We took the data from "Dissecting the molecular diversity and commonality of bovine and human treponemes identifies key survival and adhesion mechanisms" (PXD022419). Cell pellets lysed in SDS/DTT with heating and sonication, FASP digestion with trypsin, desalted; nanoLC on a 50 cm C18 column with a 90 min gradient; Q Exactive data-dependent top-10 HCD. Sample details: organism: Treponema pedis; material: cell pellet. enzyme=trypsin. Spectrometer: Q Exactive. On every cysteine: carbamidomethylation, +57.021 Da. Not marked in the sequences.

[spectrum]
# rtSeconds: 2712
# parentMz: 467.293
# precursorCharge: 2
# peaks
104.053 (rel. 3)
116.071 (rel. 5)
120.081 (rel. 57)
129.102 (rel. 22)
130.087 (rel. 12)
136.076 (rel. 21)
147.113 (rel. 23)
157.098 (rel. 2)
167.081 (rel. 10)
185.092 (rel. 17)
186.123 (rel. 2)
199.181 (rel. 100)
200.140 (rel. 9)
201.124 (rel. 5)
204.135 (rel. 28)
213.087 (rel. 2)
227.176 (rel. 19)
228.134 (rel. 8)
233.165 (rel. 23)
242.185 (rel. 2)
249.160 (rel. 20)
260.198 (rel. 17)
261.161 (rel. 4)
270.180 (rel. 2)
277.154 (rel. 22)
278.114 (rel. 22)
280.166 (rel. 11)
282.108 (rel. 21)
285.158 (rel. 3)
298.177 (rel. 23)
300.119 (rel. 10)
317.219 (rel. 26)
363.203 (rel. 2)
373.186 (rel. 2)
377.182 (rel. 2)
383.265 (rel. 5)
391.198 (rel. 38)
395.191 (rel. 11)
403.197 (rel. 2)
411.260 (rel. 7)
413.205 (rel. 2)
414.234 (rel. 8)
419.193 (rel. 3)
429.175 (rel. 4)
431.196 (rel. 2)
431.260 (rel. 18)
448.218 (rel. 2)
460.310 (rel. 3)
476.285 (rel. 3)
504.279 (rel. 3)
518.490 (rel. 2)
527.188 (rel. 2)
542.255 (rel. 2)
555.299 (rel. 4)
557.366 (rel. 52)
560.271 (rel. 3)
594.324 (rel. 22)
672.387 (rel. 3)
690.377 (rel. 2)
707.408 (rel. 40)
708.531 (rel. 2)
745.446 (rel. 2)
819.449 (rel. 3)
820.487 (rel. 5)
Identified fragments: {"y1+": 147.113, "y2+": 204.135, "y3+": 317.219, "y4+": 431.260, "y5+": 594.324, "y6+": 707.408, "y7+": 820.487, "b2+": 227.176, "y1-H2O+": 129.102, "y1-NH3+": 130.087, "y2-H2O+": 186.123, "y4-NH3+": 414.234, "y6-NH3+": 690.377, "a2+": 199.181, "int NLG": 285.158, "int LYN": 391.198, "int YNLG": 448.218, "int ILYN": 504.279, "Imm-Y": 136.076}
Putative peptide: LILYNLGK
Certainty: 99%
Modified residues: none | Formula: C45H76N10O11 | Explained intensity: 49% | Bond coverage: 7 of 7